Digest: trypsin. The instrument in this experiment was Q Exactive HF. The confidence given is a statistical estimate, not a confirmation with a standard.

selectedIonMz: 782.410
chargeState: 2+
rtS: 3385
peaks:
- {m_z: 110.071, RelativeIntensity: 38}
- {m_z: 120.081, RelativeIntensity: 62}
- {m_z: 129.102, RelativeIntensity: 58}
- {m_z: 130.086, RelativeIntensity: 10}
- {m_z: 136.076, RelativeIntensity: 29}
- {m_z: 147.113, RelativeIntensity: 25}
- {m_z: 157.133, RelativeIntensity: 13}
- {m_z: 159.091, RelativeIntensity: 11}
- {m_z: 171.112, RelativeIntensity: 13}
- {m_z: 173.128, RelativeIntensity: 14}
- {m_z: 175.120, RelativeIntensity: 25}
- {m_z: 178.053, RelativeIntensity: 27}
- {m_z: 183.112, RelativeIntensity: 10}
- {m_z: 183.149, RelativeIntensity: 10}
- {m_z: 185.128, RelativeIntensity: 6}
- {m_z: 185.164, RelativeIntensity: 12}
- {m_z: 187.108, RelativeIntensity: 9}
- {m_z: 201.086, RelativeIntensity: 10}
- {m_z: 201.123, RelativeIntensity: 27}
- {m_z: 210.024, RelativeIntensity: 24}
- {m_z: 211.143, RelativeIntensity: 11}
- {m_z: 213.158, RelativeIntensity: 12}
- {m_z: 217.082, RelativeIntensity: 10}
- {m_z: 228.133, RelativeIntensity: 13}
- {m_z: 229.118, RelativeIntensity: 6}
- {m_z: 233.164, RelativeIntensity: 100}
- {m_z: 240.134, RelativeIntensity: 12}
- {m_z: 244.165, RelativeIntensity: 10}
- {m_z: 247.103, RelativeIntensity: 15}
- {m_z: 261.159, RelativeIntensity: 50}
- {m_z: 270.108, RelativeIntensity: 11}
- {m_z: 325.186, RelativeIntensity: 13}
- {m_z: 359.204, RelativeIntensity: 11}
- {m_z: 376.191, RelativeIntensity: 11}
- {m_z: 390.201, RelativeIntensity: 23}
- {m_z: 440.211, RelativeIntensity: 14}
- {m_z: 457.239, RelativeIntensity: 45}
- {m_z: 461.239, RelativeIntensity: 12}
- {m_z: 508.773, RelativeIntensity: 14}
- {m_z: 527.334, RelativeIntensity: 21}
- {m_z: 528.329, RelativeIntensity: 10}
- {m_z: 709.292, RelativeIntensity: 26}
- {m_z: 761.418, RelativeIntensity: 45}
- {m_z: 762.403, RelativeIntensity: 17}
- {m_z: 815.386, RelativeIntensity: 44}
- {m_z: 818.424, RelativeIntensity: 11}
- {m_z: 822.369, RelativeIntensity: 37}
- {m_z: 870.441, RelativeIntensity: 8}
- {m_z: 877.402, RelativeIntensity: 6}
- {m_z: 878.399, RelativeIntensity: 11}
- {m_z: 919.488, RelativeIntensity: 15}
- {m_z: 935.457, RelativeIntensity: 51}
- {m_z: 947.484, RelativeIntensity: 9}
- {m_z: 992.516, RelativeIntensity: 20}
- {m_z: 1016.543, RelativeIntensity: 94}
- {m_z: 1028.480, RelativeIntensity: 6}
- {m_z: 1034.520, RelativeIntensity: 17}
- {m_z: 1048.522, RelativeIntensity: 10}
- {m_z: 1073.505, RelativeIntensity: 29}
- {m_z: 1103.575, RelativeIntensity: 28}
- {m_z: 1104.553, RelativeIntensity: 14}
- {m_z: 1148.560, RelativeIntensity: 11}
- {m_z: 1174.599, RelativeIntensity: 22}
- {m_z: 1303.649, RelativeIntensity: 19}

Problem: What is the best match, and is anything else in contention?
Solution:
#1 FIEASPSAPMTSVVK (99%)

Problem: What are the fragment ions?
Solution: 147.11 (y1), 761.42 (y7), 919.49 (y9), 1016.54 (y10), 508.77 (y10^2), 1103.58 (y11), 1174.60 (y12), 1303.65 (y13), 261.16 (b2), 390.20 (b3), 461.24 (b4), 129.10 (y1-H2O), 130.09 (y1-NH3), 233.16 (a2), 120.08 (imm(F))

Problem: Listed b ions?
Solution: b2, b3 and b4.